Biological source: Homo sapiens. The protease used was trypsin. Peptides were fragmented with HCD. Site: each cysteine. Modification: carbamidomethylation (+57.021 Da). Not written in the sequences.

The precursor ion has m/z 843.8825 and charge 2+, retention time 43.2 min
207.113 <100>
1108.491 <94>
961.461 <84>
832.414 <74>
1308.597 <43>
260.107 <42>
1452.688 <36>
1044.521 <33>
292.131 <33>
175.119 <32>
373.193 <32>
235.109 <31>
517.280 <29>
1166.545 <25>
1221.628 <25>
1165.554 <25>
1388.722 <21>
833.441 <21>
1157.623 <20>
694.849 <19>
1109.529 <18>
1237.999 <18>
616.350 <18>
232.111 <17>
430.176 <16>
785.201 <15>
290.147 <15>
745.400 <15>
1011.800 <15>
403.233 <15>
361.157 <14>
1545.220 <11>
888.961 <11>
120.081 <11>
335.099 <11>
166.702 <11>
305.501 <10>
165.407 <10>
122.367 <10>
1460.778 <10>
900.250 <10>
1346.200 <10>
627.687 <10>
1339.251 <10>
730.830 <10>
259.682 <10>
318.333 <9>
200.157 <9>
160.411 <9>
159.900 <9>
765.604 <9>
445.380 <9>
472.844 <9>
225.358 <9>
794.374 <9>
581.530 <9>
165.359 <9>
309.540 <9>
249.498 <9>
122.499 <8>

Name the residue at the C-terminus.
Arginine, symbol R.

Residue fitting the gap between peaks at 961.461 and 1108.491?
The residue mass of methionine (M) with oxidation is 147.035, which matches the gap of 147.030.

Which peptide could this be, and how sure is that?
SFGSSLM[Oxidation]ESEVNLDR
Probability: 0.99

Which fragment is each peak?
175.119 y1+ +R, 290.147 y2+ +D, 403.233 y3+ +L, 517.280 y4+ +N, 616.350 y5+ +V, 832.414 y7+ +SE, 961.461 y8+ +E, 1108.491 y9+ +M[Oxidation], 1308.597 y11+ +SL, 1452.688 y13+ +GS, 235.109 b2+ +SF, 292.131 b3+ +G, 361.157 b4-H2O+, 207.113 a2+, 120.081 Imm-F

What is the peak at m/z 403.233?
The ion y3+ accounts for m/z 403.233: the last 3 residues (LDR), charge 1+.

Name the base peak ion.
m/z 207.113 is assigned as a2+, that is, the first 2 residues (SF), charge 1+, minus CO.

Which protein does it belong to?
Dystrophin (DMD, P11532), residues 329 to 343.